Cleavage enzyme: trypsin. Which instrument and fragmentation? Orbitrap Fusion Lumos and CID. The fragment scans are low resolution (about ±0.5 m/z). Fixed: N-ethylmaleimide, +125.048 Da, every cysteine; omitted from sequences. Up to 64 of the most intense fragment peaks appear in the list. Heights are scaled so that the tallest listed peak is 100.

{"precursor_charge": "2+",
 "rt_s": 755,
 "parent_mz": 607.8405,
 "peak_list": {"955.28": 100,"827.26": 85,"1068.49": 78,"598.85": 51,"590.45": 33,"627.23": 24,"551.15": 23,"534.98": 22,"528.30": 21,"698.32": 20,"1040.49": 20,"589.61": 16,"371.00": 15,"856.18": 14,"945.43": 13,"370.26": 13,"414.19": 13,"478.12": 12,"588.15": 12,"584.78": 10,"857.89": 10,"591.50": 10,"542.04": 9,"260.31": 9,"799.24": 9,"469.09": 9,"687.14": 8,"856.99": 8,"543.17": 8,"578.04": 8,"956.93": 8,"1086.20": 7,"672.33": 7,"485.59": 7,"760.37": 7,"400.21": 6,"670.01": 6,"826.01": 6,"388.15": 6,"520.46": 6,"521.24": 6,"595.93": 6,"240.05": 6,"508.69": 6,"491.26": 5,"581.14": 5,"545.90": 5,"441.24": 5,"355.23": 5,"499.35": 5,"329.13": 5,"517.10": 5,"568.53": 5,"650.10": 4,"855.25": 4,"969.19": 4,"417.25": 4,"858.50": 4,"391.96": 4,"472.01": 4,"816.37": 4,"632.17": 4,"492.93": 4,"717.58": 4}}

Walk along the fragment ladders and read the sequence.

The precursor is at m/z 607.8405, its charge is 2+, and its neutral mass is 1213.666 Da.

y ions: C-terminus first, starting mass water plus a proton (19.018):
y2 260.31: +241.29 = perhaps K/Q + L/I (order unknown)
y3 388.15: +127.84 = K/Q
y4 517.10: +128.95 = E
y5 588.15: +71.05 = A
y6 687.14: +98.99 = V
y7 816.37: +129.23 = E
y8 945.43: +129.06 = E
What remains between the final y ion and the whole peptide (MH+)? 269.24 = perhaps L/I + R (order unknown)

b series (read from the N-terminus; start 1.007, a proton):
b ion 528.30: +527.29 = a gap (residues unknown)
b ion 627.23: +98.93 = V
b ion 698.32: +71.09 = A
b ion 827.26: +128.94 = E
b ion 955.28: +128.02 = K/Q
b ion 1068.49: +113.21 = L/I
Difference between MH+ less water and the last b ion: 128.17 = K/Q

Reading, N- to C-terminus: [gap 269.24]EEVAE(K/Q)L(K/Q) (unresolved stretches are given as masses). L stands for leucine or isoleucine, which have the same mass.

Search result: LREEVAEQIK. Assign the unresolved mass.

LR accounts for the 269.24 gap (calc. 269.185).
The peptide's calculated mass is 1213.667 Da.

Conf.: 99%
Assignments: 260.31 y2; 370.26 y3-H2O; 371.00 a3 or y3-NH3; 388.15 y3; 414.19 b7++; 499.35 y4-H2O; 517.10 y4; 528.30 b4; 534.98 b9++; 551.15 y9++; 588.15 y5; 598.85 p-H2O++; 627.23 b5; 687.14 y6; 698.32 b6; 816.37 y7; 827.26 b7; 945.43 y8; 955.28 b8; 1040.49 a9; 1068.49 b9